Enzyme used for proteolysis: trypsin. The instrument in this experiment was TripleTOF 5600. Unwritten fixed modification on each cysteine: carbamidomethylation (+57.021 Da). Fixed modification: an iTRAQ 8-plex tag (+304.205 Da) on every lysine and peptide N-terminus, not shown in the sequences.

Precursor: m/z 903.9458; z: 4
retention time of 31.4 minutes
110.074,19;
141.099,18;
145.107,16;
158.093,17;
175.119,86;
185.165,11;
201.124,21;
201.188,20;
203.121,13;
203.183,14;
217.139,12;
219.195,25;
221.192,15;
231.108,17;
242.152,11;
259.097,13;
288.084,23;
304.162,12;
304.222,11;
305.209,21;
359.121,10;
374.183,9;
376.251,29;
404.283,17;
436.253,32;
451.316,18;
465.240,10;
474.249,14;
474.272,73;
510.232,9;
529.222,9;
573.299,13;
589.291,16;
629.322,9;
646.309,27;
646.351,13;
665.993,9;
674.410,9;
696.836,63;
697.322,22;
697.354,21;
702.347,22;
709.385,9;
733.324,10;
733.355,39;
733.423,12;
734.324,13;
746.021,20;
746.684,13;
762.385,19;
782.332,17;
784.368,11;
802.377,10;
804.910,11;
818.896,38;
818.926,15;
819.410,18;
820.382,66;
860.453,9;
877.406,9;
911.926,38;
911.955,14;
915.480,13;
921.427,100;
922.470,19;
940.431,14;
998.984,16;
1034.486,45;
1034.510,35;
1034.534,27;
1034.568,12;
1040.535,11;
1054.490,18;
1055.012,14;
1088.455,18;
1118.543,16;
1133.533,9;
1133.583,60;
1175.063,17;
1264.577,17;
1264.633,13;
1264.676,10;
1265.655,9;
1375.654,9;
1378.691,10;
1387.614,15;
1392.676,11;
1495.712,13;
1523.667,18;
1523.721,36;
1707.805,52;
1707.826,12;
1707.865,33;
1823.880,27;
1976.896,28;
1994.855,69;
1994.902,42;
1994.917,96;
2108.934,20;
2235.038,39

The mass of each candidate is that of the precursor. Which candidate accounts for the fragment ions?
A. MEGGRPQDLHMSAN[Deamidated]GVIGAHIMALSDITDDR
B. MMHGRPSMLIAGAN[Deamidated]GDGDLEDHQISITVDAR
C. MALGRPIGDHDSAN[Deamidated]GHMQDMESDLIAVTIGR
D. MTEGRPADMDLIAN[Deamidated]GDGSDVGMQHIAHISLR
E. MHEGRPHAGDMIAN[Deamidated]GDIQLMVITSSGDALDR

E

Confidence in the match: 98%
Fragment ions: 158.093 y1-NH3; 175.119 y1; 242.152 int IQ; 288.084 int N[Deamidated]GD; 359.121 int AN[Deamidated]GD; 436.253 b1; 474.272 y4; 589.291 y5; 646.309 y6; 696.836 b10++; 702.347 b3; 733.355 y7; 746.021 b18+++; 802.377 y8-H2O; 818.896 b12++; 820.382 y8; 911.926 b14++; 915.480 b5; 921.427 y9; 940.431 b15++; 1034.510 y10; 1054.490 b17++; 1118.543 b18++; 1133.583 y11; 1175.063 b19++; 1264.633 y12; 1375.654 b10-NH3; 1392.676 b10; 1495.712 a11; 1523.721 b11; 1707.826 b13; 1976.896 b16-H2O; 1994.917 b16